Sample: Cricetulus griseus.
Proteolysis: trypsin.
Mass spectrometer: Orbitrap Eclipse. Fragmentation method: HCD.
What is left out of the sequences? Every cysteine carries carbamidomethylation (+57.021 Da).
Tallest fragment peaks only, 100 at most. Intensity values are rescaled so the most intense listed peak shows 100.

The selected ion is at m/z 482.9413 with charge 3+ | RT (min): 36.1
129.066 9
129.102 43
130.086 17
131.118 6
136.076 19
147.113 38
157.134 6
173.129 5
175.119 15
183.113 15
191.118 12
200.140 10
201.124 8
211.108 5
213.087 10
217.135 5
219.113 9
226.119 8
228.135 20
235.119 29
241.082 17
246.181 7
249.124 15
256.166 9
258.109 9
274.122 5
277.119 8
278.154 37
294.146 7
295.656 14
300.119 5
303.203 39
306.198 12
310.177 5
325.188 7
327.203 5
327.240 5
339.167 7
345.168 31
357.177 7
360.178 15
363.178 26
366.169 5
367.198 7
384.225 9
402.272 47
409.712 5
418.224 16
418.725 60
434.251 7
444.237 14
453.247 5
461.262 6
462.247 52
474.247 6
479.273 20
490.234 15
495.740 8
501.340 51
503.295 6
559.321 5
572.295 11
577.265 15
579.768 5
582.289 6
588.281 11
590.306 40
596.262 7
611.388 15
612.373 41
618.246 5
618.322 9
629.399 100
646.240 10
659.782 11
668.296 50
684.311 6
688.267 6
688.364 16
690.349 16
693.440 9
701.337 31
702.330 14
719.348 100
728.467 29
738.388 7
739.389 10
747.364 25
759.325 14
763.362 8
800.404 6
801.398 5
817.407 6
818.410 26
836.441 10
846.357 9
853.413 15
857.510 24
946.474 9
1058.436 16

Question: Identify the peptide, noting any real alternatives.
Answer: HPQVQEVQVVGVK
Match probability: 99%

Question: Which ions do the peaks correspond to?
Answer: 129.10 y1-18, 130.09 y1-17, 147.11 y1, 200.14 internal-QV-28, 226.12 internal-PQ, 228.14 internal-QV, 235.12 b2, 246.18 y2, 256.17 internal-VVG, 258.11 internal-QE, 295.66 b5^2, 303.20 y3, 325.19 internal-PQV, 327.20 internal-VQV, 339.17 internal-VQE-18, 345.17 b3-18, 357.18 internal-VQE, 360.18 b6^2, 363.18 b3, 384.23 internal-QVVG, 402.27 y4, 409.71 b7^2, 434.25 a4, 444.24 b4-18, 453.25 internal-PQVQ, 462.25 b4, 501.34 y5, 572.30 b5-18, 582.29 internal-PQVQE, 590.31 b5, 612.37 y6-17, 629.40 y6, 701.34 b6-18, 719.35 b6, 728.47 y7, 800.40 b7-18, 801.40 b7-17, 818.41 b7, 857.51 y8, 946.47 b8
Further peaks fit a co-eluting peptide: ICANHYISPDMK, charge 3, m/z 483.56; its peaks: 274.12 b2, 278.15 y2, 490.23 y4, 577.27 y5, 596.26 b5, 690.35 y6, 759.33 b6, 853.41 y7